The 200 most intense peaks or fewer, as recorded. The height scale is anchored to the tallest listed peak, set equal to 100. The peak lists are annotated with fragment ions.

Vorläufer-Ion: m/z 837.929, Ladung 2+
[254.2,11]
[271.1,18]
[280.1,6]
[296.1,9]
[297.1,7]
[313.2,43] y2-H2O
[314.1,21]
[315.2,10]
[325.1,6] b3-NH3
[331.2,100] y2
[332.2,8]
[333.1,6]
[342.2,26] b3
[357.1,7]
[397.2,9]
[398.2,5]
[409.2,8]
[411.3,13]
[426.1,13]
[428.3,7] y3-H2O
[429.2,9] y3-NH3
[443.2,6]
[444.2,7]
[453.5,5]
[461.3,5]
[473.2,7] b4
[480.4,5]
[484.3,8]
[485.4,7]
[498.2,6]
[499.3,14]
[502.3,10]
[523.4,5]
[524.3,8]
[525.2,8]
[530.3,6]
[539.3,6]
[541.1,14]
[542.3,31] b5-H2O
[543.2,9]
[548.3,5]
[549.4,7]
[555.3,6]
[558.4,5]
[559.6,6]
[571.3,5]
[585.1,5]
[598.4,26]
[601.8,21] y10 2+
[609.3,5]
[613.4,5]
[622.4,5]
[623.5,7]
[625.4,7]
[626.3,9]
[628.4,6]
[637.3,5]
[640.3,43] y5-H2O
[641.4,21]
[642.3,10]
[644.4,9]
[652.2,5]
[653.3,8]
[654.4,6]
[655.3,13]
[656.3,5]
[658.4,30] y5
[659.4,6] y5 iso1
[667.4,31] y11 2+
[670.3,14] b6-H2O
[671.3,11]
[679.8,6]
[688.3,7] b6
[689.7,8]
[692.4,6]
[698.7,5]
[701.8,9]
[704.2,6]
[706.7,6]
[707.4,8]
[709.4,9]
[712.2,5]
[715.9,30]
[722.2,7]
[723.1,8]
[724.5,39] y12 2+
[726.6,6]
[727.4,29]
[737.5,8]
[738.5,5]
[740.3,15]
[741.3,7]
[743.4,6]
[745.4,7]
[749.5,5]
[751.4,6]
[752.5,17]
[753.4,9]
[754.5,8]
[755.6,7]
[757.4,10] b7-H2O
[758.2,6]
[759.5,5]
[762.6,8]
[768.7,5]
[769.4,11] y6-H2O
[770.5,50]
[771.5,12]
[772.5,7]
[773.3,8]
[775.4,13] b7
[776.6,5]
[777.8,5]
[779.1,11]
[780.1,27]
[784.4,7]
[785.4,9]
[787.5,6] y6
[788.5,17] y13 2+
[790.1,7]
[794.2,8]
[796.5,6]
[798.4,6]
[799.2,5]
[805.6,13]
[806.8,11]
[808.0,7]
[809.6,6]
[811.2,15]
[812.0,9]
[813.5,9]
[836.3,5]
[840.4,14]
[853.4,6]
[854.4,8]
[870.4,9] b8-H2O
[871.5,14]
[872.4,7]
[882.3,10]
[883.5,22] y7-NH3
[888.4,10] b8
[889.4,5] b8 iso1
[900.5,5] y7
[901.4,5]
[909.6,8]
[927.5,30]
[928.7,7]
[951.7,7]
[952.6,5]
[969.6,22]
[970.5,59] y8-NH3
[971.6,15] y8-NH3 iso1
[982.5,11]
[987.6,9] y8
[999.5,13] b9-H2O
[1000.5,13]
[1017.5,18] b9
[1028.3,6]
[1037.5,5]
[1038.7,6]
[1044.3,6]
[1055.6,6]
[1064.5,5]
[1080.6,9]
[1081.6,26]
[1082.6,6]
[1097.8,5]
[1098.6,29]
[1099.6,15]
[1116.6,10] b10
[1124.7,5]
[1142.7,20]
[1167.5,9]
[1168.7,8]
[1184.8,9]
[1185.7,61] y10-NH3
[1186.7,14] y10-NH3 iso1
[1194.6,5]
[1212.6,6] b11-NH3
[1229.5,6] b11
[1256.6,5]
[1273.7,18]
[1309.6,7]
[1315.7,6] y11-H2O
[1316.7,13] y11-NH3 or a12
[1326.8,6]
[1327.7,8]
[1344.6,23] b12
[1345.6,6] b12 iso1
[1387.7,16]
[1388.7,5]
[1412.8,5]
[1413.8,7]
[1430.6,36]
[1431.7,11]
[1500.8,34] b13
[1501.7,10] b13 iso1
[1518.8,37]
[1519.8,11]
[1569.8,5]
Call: VQNMSQSIEVLDRR [high, 99%]
Mods: none
Monoisotopic mass: 1673.8519 Da
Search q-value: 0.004
Observed mass: 1673.843 Da

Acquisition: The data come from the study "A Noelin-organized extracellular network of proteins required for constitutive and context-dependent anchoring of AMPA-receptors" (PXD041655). Species listed for the study: Mus musculus and Rattus norvegicus. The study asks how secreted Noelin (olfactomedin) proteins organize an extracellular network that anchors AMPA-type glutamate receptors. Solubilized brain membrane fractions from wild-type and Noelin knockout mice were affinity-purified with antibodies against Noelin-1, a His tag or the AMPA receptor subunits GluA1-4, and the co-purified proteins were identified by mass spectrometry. Enzymatic digestion was performed using trypsin. Precursor fragmentation: CID. Fragments were measured at unit resolution, so match them within 0.5 m/z.